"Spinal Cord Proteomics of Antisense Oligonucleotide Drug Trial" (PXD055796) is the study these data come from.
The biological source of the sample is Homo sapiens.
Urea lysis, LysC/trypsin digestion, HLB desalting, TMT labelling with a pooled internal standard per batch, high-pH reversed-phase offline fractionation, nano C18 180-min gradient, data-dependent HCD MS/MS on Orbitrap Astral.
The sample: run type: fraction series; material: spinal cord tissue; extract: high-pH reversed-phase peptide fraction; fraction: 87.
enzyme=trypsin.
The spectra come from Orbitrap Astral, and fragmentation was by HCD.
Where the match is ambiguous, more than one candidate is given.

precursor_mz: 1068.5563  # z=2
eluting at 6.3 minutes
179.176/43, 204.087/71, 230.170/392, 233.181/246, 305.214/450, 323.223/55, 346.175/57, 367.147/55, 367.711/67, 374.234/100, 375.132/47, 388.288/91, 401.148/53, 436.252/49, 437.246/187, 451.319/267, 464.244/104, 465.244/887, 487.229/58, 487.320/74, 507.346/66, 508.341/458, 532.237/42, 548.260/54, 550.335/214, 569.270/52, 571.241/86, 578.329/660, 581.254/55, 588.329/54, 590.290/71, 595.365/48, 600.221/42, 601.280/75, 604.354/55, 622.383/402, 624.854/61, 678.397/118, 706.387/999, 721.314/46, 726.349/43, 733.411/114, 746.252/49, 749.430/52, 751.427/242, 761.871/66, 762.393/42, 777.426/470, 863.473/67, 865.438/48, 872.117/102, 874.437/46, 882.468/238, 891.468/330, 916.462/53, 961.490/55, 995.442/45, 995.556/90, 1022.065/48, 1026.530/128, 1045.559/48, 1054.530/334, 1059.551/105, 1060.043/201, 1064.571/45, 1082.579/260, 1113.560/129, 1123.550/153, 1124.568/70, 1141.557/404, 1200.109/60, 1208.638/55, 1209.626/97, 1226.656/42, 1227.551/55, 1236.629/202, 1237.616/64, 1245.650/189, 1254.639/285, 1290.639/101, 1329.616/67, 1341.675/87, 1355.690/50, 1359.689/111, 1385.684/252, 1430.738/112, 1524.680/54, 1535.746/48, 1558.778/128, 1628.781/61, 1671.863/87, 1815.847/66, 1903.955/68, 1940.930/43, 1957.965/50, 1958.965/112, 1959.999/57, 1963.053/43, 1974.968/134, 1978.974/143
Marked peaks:
305.214  tag ion
375.132  MEN internal
437.246  a1
451.319  y1
465.244  b1
508.341  y2
550.335  a2
578.329  b2
622.383  y3
678.397  a3
706.387  b3
733.411  y4-H2O
749.430  a4
751.427  y4
777.426  b4
863.473  a5
865.438  y5-NH3
874.437  b5-NH3
882.468  y5
891.468  b5
995.556  y6
1026.530  a6
1054.530  b6
1059.551  precursor-H2O(2+)
1060.043  precursor-NH3(2+)
1064.571  y7-H2O
1082.579  y7
1113.560  a7
1123.550  b7-H2O
1141.557  b7
1226.656  a8
1236.629  b8-H2O
1237.616  b8-NH3
1245.650  y8
1254.639  b8
1341.675  y9-H2O
1359.689  y9
1385.684  b9
1430.738  y10
1558.778  y11
1628.781  b11
1671.863  y12
ID: [TMTpro]-C[Carbamidomethyl]IQANYSLMENGK[TMTpro]
P(correct): 99%
PTMs: a TMTpro tag on the N-terminus, carbamidomethylation on C1 and a TMTpro tag on K13
Chemical formula: C79[13C]14H152N20[15N]4O28S2
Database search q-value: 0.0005
Organism: Homo sapiens
Precursor neutral mass: 2135.098 Da